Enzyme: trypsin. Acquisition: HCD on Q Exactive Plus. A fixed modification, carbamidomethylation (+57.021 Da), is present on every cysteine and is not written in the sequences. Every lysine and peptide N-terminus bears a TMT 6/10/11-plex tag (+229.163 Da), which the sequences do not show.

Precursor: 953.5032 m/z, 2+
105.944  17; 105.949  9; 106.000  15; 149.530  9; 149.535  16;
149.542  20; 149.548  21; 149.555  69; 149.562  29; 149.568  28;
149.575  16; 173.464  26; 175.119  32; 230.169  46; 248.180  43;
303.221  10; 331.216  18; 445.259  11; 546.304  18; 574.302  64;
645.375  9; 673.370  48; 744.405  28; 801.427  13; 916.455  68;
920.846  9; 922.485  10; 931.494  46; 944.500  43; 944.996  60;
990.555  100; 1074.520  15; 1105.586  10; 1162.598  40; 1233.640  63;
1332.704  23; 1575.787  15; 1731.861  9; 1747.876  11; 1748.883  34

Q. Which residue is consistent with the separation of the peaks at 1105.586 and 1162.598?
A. Observed 57.012, residue mass 57.021, matched to glycine (G).

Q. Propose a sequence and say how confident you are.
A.
- TNEVAGDGTTTATVLAR [very strong]

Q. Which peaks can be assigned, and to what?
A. y10 at 990.555; b7 at 916.455; b3 at 574.302; y13 at 1233.640; prec-NH3 2+ at 944.996; b4 at 673.370; whole tag at 230.169; prec-H2O 2+ at 944.500; y12 at 1162.598; y1 at 175.119; b5 at 744.405; y14 at 1332.704; a3 at 546.304; b1 at 331.216; y16 at 1575.787; b9 at 1074.520; b6 at 801.427; b2 at 445.259; a1 at 303.221; y11 at 1105.586; a4 at 645.375